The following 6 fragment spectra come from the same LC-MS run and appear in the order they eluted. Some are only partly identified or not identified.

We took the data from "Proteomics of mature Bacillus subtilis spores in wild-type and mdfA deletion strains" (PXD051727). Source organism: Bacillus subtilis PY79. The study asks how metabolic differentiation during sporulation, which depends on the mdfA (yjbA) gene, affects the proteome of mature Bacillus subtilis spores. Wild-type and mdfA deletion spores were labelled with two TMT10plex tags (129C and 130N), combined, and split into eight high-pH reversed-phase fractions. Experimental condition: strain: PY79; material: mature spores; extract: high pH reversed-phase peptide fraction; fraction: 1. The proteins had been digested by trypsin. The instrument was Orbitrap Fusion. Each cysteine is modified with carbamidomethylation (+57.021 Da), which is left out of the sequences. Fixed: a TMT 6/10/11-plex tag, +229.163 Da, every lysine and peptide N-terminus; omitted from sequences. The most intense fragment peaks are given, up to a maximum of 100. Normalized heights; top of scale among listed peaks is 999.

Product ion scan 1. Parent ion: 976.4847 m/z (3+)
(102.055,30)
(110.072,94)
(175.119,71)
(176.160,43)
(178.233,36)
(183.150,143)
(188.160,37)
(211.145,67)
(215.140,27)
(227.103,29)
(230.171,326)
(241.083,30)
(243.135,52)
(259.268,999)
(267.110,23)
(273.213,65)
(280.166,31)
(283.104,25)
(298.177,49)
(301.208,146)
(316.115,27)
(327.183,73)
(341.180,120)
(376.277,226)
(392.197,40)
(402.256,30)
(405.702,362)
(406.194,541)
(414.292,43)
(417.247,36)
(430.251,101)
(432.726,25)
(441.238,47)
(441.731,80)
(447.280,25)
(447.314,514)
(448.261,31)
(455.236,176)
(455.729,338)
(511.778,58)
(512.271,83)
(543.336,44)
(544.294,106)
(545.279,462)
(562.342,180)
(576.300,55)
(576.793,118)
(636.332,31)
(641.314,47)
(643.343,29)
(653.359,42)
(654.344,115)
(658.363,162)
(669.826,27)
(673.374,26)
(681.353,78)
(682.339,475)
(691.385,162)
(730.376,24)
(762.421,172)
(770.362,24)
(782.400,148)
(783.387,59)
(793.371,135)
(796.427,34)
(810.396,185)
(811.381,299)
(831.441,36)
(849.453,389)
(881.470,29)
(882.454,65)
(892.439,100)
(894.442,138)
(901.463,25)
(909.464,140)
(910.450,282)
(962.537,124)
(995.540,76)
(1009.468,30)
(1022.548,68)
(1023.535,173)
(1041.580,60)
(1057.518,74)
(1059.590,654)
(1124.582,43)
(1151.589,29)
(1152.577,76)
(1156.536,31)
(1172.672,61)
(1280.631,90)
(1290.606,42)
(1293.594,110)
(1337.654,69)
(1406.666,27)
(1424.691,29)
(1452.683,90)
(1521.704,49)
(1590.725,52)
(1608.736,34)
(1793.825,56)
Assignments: 376.277 (y1 +K), 447.314 (y2 +A), 562.342 (y3 +D), 691.385 (y4 +E), 762.421 (y5 +A), 849.453 (y6 +S), 962.537 (y7 +L), 1059.590 (y8 +P), 1172.672 (y9 +L), 301.208 (b1 +A), 430.251 (b2 +E), 545.279 (b3 +N(deam)), 682.339 (b4 +H), 811.381 (b5 +E), 406.194 (b5(2+)), 910.450 (b6 +V), 455.729 (b6(2+)), 1023.535 (b7 +I), 512.271 (b7(2+)), 1152.577 (b8 +E), 576.793 (b8(2+)), 641.314 (b9(2+) +E), 669.826 (b10(2+) +G), 1452.683 (b11 +N), 770.362 (b12(2+) +S), 673.374 (y4-18), 831.441 (y6-18), 1041.580 (y8-18), 793.371 (b5-18), 892.439 (b6-18), 1521.704 (b12-18), 1608.736 (b13-18), 273.213 (a1), 402.256 (a2), 654.344 (a4), 783.387 (a5), 882.454 (a6), 995.540 (a7), 1124.582 (a8), 1424.691 (a11), 183.150 (internal LP-28), 211.145 (internal LP), 215.140 (internal IE-28), 243.135 (internal IE), 267.110 (internal HE), 280.166 (internal PLS-18), 298.177 (internal PLS), 316.115 (internal EEG), 102.055 (imm E), 110.072 (imm H), 230.171 (whole tag)
Candidate: AEN(deam)HEVIEEGNSSELPLSAEDAK
Confidence: fairly confident, 90%
Next best: AENHEVIEEGN(deam)SSELPLSAEDAK (doubtful, 5%)
The fragments leave the site open.
Elemental formula: C118[13C]8H201N29[15N]2O48
Calculated monoisotopic mass: 2926.4449 Da
Neutral mass: 2926.432 Da

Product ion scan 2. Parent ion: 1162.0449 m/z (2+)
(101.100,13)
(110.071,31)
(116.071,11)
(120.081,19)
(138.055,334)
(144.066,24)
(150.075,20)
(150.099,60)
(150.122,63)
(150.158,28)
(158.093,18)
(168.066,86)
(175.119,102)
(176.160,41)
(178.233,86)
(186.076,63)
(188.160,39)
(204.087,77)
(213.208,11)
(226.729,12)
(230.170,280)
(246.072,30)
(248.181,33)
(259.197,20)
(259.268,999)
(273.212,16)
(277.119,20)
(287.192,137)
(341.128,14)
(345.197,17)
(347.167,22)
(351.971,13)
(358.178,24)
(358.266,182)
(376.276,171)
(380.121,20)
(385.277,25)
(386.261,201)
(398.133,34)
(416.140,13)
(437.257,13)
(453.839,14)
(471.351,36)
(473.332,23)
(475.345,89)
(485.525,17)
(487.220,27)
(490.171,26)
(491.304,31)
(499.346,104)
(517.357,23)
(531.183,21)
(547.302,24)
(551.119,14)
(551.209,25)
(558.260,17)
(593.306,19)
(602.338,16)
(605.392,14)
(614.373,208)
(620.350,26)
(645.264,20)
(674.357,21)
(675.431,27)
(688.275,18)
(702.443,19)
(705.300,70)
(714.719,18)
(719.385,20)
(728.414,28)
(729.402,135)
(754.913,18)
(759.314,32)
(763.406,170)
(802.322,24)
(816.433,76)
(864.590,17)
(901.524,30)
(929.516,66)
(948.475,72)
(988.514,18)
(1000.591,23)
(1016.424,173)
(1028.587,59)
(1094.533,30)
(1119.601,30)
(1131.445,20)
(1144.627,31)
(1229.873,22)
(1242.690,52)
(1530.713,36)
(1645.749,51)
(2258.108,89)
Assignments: 175.119 (y1 +R), 347.167 (y3 +GD), 705.300 (y6 +PTC), 287.192 (b1 +G), 386.261 (b2 +V), 499.346 (b3 +L), 614.373 (b4 +N(deam)), 729.402 (b5 +D), 816.433 (b6 +S), 929.516 (b7 +I), 1028.587 (b8 +V), 1242.690 (b10 +VD), 158.093 (y1-17), 490.171 (y4-17), 688.275 (y6-17), 802.322 (y7-17), 1016.424 (y9-64), 1131.445 (y10-64), 259.197 (a1), 358.266 (a2), 471.351 (a3), 901.524 (a7), 1000.591 (a8), 230.170 (whole tag)
Candidate: GVLN(deam)DSIVVDM(ox)NNPTCGDR picked at isotope +1
Confidence: leaning, 70%
Next best: GVLN(deam)DSIVVDM(ox)N(deam)NPTCGDR (doubtful, 15%); GVLN(deam)DSIVVDM(ox)NN(deam)PTCGDR (doubtful, 5%)
Neutral mass: 2322.075 Da (M+1 peak)

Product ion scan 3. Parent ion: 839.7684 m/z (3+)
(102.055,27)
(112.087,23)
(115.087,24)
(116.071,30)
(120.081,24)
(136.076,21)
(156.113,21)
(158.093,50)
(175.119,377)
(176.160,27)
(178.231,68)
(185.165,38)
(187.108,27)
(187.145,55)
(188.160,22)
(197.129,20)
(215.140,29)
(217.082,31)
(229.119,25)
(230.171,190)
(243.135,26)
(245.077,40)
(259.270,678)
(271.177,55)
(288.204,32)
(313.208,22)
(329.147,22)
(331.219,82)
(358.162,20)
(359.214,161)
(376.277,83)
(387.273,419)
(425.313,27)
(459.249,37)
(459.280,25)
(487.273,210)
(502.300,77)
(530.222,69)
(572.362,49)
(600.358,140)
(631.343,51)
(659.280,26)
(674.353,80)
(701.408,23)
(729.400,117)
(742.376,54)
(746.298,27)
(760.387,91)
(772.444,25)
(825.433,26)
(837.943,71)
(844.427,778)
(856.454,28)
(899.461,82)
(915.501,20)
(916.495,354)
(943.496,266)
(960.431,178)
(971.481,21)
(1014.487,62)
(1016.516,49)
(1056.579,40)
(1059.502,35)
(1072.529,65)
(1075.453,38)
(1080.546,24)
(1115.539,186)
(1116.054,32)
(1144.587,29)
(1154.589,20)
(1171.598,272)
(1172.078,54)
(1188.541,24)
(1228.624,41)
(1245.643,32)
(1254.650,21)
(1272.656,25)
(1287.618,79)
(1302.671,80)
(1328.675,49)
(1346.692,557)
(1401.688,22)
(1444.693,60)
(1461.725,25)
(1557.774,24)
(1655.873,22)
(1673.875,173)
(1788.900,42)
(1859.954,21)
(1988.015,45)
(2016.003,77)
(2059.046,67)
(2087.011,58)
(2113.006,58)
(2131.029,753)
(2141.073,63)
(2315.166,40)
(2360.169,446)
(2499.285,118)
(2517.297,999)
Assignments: 175.119 (y1 +R), 288.204 (y2 +L), 387.273 (y3 +V), 502.300 (y4 +N(deam)), 631.343 (y5 +E), 760.387 (y6 +E), 916.495 (y7 +R), 1245.643 (y10 +LTD), 1346.692 (y11 +T), 1461.725 (y12 +D), 1673.875 (y14 +VL), 1788.900 (y15 +D), 359.214 (b1 +E), 487.273 (b2 +Q), 600.358 (b3 +L), 729.400 (b4 +E), 844.427 (b5 +D), 943.496 (b6 +V), 1056.579 (b7 +L), 1171.598 (b8 +D), 1272.656 (b9 +T), 2016.003 (b15), 2131.029 (b16 +N(deam)), 158.093 (y1-17), 271.177 (y2-17), 742.376 (y6-18), 899.461 (y7-17), 1014.487 (y8-17), 1228.624 (y10-17), 1328.675 (y11-18), 1444.693 (y12-17), 1557.774 (y13-17), 1655.873 (y14-18), 2141.073 (y18-18), 1154.589 (b8-17), 1254.650 (b9-18), 2113.006 (b16-18), 331.219 (a1), 459.280 (a2), 572.362 (a3), 701.408 (a4), 915.501 (a6), 1988.015 (a15), 2517.297 (prec), 187.145 (internal TL-28), 197.129 (internal TL-18), 215.140 (internal TL), 217.082 (internal DT), 229.119 (internal LD), 243.135 (internal LE), 245.077 (internal ED), 358.162 (internal LED), 530.222 (internal DREE), 102.055 (imm E), 112.087 (imm R-17), 230.171 (whole tag)
Candidate: EQLEDVLDTLTDREEN(deam)VLR
Confidence: confident, 99%
Next best: -
Elemental formula: C103[13C]4H178N27[15N]O41
Calculated monoisotopic mass: 2516.2809 Da
Neutral mass: 2516.283 Da

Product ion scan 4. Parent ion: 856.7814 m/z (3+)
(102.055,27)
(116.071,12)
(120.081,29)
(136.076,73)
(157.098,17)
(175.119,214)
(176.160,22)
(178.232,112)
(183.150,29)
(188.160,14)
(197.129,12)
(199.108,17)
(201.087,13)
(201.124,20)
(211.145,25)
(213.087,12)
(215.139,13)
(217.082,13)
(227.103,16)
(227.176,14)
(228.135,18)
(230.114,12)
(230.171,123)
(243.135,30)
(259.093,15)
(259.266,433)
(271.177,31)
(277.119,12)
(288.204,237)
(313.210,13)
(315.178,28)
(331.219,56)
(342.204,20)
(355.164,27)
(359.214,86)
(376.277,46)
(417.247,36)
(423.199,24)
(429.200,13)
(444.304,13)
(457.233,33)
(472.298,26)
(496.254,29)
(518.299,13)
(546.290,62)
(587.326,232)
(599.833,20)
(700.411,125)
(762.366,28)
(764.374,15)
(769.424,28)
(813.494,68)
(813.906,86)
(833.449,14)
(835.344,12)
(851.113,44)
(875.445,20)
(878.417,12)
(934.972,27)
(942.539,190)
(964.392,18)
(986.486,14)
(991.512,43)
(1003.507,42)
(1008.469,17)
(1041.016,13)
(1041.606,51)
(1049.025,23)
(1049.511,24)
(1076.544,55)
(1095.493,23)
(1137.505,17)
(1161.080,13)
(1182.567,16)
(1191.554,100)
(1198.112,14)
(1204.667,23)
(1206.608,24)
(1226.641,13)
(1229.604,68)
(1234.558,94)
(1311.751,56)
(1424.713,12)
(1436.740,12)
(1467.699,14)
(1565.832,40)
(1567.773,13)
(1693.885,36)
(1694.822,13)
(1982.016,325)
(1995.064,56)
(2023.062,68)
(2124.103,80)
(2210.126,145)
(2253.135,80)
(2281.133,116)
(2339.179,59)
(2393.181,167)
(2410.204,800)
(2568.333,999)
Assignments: 175.119 (y1 +R), 288.204 (y2 +L), 417.247 (y3 +E), 546.290 (y4 +E), 762.366 (y6 +SE), 875.445 (y7 +L), 1003.507 (y8 +Q), 764.374 (y12(2+)), 813.906 (y13(2+) +V), 934.972 (y15(2+) +LE), 1982.016 (y16 +I), 991.512 (y16(2+)), 1049.025 (y17(2+) +D), 2210.126 (y18 +L), 359.214 (b1 +E), 472.298 (b2 +L), 587.326 (b3 +D), 700.411 (b4 +I), 813.494 (b5 +L), 942.539 (b6 +E), 1041.606 (b7 +V), 1204.667 (b8 +Y), 1565.832 (b11 +LPE(na)), 1693.885 (b12 +Q), 2023.062 (b15 +LSE), 2281.133 (b17 +EE), 271.177 (y2-17), 986.486 (y8-17), 1137.505 (y9-17), 1234.558 (y10-17), 331.219 (a1), 444.304 (a2), 1995.064 (a15), 2253.135 (a17), 851.113 (prec-17(3+)), 2568.333 (prec), 342.204 (internal LDI), 102.055 (imm E), 136.076 (imm Y), 230.171 (whole tag)
Candidate: ELDILEVYLPEQLSEEELR with a sodium ion in place of a proton (+21.982 Da) (unlocalised)
Confidence: fairly confident, 90%
Next best: -
Neutral mass: 2567.322 Da

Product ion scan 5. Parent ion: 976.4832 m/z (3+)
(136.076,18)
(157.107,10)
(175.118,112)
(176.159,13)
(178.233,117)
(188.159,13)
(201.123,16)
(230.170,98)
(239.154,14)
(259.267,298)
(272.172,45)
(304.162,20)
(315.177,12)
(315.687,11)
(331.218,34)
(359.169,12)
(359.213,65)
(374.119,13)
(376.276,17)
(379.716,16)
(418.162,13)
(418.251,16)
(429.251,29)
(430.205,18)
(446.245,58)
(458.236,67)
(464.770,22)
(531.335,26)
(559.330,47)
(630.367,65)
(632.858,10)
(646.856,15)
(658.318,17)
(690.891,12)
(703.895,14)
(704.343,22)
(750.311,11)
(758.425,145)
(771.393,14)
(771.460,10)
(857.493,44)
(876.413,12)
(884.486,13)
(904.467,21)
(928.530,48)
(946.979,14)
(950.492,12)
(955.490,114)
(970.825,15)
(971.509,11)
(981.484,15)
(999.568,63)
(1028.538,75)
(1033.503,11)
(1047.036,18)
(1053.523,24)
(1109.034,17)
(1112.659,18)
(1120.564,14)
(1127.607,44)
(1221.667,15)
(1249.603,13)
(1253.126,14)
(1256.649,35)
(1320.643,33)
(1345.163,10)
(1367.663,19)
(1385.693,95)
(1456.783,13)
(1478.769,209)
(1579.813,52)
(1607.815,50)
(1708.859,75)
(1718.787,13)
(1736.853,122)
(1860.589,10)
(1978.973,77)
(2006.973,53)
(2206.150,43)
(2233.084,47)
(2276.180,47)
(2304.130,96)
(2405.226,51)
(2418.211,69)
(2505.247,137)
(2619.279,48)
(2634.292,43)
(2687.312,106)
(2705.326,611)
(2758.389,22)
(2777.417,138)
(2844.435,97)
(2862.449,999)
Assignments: 175.118 (y1 +R), 304.162 (y2 +E), 1320.643 (y12), 359.213 (b1 +E), 446.245 (b2 +S), 559.330 (b3 +I), 630.367 (b4 +A), 758.425 (b5 +Q), 857.493 (b6 +V), 928.530 (b7 +A), 999.568 (b8 +A), 1112.659 (b9 +I), 1478.769 (b13), 1607.815 (b14 +E), 1736.853 (b15 +E), 2206.150 (b20), 157.107 (y1-18), 458.236 (y4-64), 658.318 (y6-64), 884.486 (y8-64), 1028.538 (y10-64), 1127.607 (y11-64), 1256.649 (y12-64), 1385.693 (y13-64), 2006.973 (y20-64), 2418.211 (y24-64), 2505.247 (y25-64), 331.218 (a1), 418.251 (a2), 531.335 (a3), 1579.813 (a14), 1708.859 (a15), 230.170 (whole tag)
Candidate: ESIAQVAAISAADEEVGSLIAEAM(ox)ER with a sodium ion in place of a proton (+21.982 Da); the site is not settled
Confidence: fairly confident, 90%
Next best: -
Neutral mass: 2926.428 Da

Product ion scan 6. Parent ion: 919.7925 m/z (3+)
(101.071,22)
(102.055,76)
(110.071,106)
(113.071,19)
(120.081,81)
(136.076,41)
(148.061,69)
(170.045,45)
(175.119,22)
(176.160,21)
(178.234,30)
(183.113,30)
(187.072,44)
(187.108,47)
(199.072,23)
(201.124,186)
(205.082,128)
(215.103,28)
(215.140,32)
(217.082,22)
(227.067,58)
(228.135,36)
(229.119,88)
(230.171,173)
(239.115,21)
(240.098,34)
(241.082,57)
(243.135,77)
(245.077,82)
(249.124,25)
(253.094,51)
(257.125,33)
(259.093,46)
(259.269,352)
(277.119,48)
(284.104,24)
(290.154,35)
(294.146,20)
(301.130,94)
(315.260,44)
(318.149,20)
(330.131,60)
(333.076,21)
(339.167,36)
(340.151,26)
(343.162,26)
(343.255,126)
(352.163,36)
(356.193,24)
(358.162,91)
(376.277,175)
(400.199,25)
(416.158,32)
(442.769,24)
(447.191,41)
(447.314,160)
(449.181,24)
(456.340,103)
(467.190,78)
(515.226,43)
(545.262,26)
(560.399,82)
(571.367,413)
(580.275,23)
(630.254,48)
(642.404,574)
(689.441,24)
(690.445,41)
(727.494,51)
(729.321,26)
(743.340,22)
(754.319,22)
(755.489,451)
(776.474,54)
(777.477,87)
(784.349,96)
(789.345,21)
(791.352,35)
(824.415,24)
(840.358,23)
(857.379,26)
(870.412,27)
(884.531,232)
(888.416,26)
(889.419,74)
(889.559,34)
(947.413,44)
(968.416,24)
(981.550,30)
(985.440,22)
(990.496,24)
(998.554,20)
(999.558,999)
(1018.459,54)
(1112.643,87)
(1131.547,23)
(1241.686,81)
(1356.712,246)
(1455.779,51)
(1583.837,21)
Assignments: 148.061 (y1 +E), 205.082 (y2 +G), 784.349 (y7), 947.413 (y8 +Y), 343.255 (b1 +L), 456.340 (b2 +I), 571.367 (b3 +D), 642.404 (b4 +A), 755.489 (b5 +L), 884.531 (b6 +E), 999.558 (b7 +D), 1112.643 (b8 +L), 1241.686 (b9 +E), 1356.712 (b10 +D), 1455.779 (b11 +V), 1583.837 (b12 +Q), 187.072 (y2-18), 515.226 (y9-17(2+)), 981.550 (b7-18), 315.260 (a1), 727.494 (a5), 187.108 (internal DV-28), 201.124 (internal ID-28), 215.103 (internal DV), 215.140 (internal LE-28), 217.082 (internal ED-28), 227.067 (internal ED-18), 228.135 (internal VQ), 229.119 (internal ID), 243.135 (internal LE), 245.077 (internal ED), 253.094 (internal HN(deam)), 257.125 (internal QQ), 301.130 (internal YH), 330.131 (internal N(deam)VD), 340.151 (internal LED-18), 343.162 (internal DVQ), 352.163 (internal HN(deam)V), 356.193 (internal VQQ), 358.162 (internal LED), 400.199 (internal VYH), 416.158 (internal YHN(deam)), 467.190 (internal HN(deam)VD), 101.071 (imm Q), 102.055 (imm E), 110.071 (imm H), 136.076 (imm Y), 230.171 (whole tag)
Candidate: LIDALEDLEDVQQVYHN(deam)VDLGE
Confidence: fairly confident, 90%
Next best: -
Elemental formula: C118[13C]4H190N27[15N]O44
Calculated monoisotopic mass: 2756.3595 Da
Neutral mass: 2756.356 Da